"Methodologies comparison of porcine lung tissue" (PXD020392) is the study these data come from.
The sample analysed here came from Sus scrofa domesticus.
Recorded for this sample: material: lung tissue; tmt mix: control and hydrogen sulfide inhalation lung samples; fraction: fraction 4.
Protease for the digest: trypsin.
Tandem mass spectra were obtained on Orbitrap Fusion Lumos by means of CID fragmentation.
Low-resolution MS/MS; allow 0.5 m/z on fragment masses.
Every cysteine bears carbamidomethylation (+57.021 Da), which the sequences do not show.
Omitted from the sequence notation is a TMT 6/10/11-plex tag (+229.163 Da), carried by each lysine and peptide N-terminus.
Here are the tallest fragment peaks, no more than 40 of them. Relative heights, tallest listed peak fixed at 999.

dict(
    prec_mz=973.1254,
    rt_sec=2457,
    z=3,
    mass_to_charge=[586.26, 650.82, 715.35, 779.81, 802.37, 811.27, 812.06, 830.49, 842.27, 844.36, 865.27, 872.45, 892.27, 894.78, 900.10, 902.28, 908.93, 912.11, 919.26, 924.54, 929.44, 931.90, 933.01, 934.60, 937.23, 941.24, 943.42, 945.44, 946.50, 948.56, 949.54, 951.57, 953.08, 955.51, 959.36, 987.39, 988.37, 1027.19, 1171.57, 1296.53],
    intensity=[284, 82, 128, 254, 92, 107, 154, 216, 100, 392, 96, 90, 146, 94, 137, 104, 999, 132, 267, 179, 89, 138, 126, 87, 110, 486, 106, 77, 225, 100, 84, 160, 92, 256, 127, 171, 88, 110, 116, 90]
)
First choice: DGGGVQEDPPDPGDGSVEETGSETK (confidence 60%)
Identified fragments: 844.36: a7, 987.39: b8, 872.45: b7, 1296.53: b11, 988.37: b8 13C